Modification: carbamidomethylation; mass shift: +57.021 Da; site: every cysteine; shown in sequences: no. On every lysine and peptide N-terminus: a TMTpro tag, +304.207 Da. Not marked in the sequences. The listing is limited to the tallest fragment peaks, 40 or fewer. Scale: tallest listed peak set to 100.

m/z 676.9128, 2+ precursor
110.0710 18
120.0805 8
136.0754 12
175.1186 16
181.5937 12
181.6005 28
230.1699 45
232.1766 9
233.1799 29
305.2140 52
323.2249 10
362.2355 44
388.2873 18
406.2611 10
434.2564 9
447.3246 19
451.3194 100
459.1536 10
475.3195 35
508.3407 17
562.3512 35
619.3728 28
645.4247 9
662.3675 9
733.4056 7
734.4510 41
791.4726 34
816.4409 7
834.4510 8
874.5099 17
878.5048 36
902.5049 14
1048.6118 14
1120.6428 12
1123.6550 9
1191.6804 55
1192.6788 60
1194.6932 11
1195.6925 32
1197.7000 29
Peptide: GISGPWK
Certainty: 0.99
Other possibilities: none
Molecular formula: C51[13C]14H103N11[15N]4O15; Calculated monoisotopic mass: 1351.8109 Da; Bond coverage: 5 of 6; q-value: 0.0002; Species: Mus musculus
Fragment ions: 305.21 (tag ion), 362.24 (b1), 447.32 (a2), 451.32 (y1), 475.32 (b2), 562.35 (b3), 619.37 (b4), 734.45 (y3), 791.47 (y4), 874.51 (a6), 878.50 (y5), 902.50 (b6)

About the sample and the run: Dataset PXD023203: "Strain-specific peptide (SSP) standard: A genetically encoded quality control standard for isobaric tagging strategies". Species of origin: Mus musculus. The sample: material: liver; mixed channels: liver from 8 mouse strains (129S1/SvImJ, A/J, C57BL/6J, CAST/EiJ, NOD/ShiLtJ, NZO/HlLtJ, PWK/PhJ, WSB/EiJ). Cleavage enzyme: trypsin. Acquisition: HCD on Orbitrap Eclipse.